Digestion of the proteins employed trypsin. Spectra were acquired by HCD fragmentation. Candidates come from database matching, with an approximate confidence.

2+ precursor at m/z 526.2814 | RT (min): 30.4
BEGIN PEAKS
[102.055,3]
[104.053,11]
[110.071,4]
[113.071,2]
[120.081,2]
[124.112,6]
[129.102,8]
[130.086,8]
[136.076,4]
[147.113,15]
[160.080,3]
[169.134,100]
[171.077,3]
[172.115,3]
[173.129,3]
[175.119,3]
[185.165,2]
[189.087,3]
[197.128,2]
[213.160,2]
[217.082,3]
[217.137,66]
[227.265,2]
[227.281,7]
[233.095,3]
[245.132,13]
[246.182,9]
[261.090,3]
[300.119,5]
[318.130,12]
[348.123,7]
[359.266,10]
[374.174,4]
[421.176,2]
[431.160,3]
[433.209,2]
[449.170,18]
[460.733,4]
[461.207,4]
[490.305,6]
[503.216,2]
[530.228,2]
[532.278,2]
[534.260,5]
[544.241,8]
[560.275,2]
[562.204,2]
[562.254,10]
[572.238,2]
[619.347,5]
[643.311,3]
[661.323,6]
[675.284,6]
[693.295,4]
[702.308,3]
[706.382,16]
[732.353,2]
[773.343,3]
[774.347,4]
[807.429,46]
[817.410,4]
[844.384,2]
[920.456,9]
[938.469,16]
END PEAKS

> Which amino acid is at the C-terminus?
Lysine, symbol K.

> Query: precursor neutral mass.
Take the m/z, subtract 1.00728, multiply what remains by 2, and you get 1050.548 Da.

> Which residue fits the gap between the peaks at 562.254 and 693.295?
Between the peaks lies a gap of 131.041, matching methionine (M), for which the residue mass is 131.040.

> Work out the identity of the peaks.
a2 (217.14) | y7 (807.43) | internal-MTSE (449.17) | y6 (706.38) | y8 (938.47) | y1 (147.11) | b2 (245.13) | internal-TSE (318.13) | immonium M (104.05) | y3 (359.27) | b5 (562.25) | y2 (246.18) | y8-H2O (920.46) | b5-H2O (544.24) | y1-H2O (129.10) | y1-NH3 (130.09) | internal-SEM (348.12) | y4 (490.31) | b6-H2O (675.28) | internal-TSE-H2O (300.12) | a5 (534.26) | y5 (619.35) | internal-SEML (461.21) | b6 (693.30) | internal-EML (374.17) | y8-H2O 2+ (460.73) | internal-EM (261.09) | internal-TS-H2O (171.08) | internal-SE (217.08) | internal-TS (189.09) | immonium E (102.06) | internal-MT (233.10) | b4 (433.21) | internal-LV (213.16) | internal-LV-CO (185.17)

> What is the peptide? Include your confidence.
LMTSEMLVK
Reliability: 0.99